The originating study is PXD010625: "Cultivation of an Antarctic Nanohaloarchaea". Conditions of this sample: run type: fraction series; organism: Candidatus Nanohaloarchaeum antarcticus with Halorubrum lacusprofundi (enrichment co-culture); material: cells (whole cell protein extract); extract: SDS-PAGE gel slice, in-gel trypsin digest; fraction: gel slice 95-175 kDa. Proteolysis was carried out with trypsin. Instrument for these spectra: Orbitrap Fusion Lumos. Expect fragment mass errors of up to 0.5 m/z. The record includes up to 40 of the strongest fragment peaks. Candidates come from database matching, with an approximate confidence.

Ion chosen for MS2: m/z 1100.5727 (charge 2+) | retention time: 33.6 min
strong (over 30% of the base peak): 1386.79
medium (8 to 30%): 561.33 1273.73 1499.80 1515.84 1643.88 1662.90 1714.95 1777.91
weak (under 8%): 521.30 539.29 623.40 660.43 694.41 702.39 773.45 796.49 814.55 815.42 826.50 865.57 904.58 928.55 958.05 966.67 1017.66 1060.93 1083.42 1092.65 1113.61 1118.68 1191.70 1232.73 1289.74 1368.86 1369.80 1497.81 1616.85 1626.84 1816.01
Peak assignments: 539.29 = b(6)-H2O; 561.33 = y(6); 660.43 = y(7); 773.45 = y(8); 796.49 = b(8)-H2O; 814.55 = b(8); 904.58 = y(9); 1017.66 = y(10); 1118.68 = y(11); 1232.73 = y(12); 1289.74 = y(13); 1368.86 = y(14)-H2O; 1369.80 = y(14)-NH3; 1386.79 = y(14); 1497.81 = y(15)-H2O; 1515.84 = y(15); 1626.84 = y(16)-NH3; 1643.88 = y(16); 1714.95 = y(17); 1816.01 = y(18)
Hits:
1) LVTATAQEPGNTLMLVGNGTGR | 99%
Precursor mass error: -0.4 ppm
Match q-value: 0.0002
Precursor neutral mass: 2199.131 Da
Residues the ladder does not order: L1-A4, G17-R22